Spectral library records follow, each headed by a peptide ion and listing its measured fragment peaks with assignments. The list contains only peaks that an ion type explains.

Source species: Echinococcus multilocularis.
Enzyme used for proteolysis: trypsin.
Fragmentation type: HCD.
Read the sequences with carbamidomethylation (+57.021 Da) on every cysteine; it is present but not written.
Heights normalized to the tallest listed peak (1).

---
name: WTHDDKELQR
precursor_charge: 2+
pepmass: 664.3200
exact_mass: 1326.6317
mzs: [102.055,110.072,159.092,175.119,239.113,240.134,253.093,258.144,260.139,303.177,354.140,368.119,416.262,425.192,512.249,520.760,545.308,571.284,655.323,655.812,673.400,788.426,903.453,1040.511,1141.555]
intensities: [0.06,0.99,0.20,0.34,0.16,0.06,0.30,0.08,0.06,0.07,0.06,0.08,0.19,0.06,0.07,1.00,0.12,0.29,0.07,0.20,0.32,0.38,0.68,0.34,0.08]
annotation: ["imm(E)","imm(H)","imm(W)","y1","int. TH","int. KE-H2O","int. HD","int. KE","a2","y2","int. THD","int. HDD","y3","b3","y8-NH3 2+","y8 2+","y4","y9 2+","precursor-H2O 2+","precursor-NH3 2+","y5","y6","y7","y8","y9"]
Estimated confidence: 90%

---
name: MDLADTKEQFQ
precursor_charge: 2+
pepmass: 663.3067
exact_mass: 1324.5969
mzs: [101.072,102.055,104.053,120.081,130.050,147.077,219.080,247.075,294.146,300.156,360.159,679.338,780.381,895.420,966.448]
intensities: [0.15,0.13,0.39,0.49,0.40,0.60,0.28,1.00,0.26,0.12,0.33,0.11,0.17,0.19,0.13]
annotation: ["imm(Q)","imm(E)","imm(M)","imm(F)","y1-NH3","y1","a2","b2","y2","int. DLA","b3","y5","y6","y7","y8"]
Estimated confidence: 99%

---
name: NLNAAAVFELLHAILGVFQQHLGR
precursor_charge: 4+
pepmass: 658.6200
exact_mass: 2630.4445
mzs: [200.140,211.109,228.134,232.141,242.151,257.124,328.160,345.224,435.273,482.283,610.341,738.407,885.471,1039.088,1041.560,1154.639,1267.722,1338.770,1475.819]
intensities: [1.00,0.19,0.42,0.41,0.11,0.34,0.11,0.12,0.14,0.20,0.14,0.40,0.33,0.10,0.42,0.35,0.19,0.21,0.10]
annotation: ["a2","b2-NH3","b2","y2","int. AAV","int. NAA","int. NAAA","y3","int. LLHA","y4","y5","y6","y7","y18 2+","y9","y10","y11","y12","y13"]
Estimated confidence: 99%